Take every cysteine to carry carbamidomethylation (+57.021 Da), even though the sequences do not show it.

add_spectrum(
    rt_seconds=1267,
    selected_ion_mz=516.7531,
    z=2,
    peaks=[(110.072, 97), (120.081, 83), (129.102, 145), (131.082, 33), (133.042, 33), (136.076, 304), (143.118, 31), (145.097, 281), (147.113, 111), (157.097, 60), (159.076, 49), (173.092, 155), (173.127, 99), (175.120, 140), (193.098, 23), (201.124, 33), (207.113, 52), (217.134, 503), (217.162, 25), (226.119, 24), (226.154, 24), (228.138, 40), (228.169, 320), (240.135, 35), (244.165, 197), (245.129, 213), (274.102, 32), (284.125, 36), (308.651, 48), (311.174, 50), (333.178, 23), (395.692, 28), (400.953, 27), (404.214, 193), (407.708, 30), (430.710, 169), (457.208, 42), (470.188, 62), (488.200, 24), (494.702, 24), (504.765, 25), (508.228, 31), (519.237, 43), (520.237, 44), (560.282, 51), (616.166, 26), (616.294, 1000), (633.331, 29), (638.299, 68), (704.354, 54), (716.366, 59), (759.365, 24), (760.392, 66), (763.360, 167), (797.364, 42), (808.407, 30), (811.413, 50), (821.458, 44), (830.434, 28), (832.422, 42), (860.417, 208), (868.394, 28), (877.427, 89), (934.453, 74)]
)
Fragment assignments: y6 at 616.29 | internal-PF-CO at 217.13 | a2 at 145.10 | internal-PF at 245.13 | y8 at 860.42 | y4 at 404.21 | y8^2 at 430.71 | y7 at 763.36 | b2 at 173.09 | y1-H2O at 129.10 | y1 at 147.11 | immonium F at 120.08 | internal-PDAGE at 470.19 | y6^2 at 308.65 | y5 at 519.24 | internal-PFPD at 457.21 | internal-PDA at 284.13 | b9-H2O at 868.39 | y3 at 333.18
Ranked matches: {"TAPFPDAGEK": "99%"}
Modifications: none; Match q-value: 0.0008; Protein match: Iduronate 2-sulfatase (IDS, A0A3Q2I943); Location: 365-374; Species: Equus caballus; Residues whose order the peaks leave open: T1-A2, G8-E9

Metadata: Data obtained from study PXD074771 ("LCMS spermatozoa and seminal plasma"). The sample was taken from Equus caballus. Paired proteomic comparison of seminal plasma and spermatozoa fractions obtained from the same ejaculates of adult stallions. The aim is to compare abundance-based functional specialization between the two semen compartments. Digest: trypsin. Spectra were recorded on Q Exactive HF using HCD fragmentation.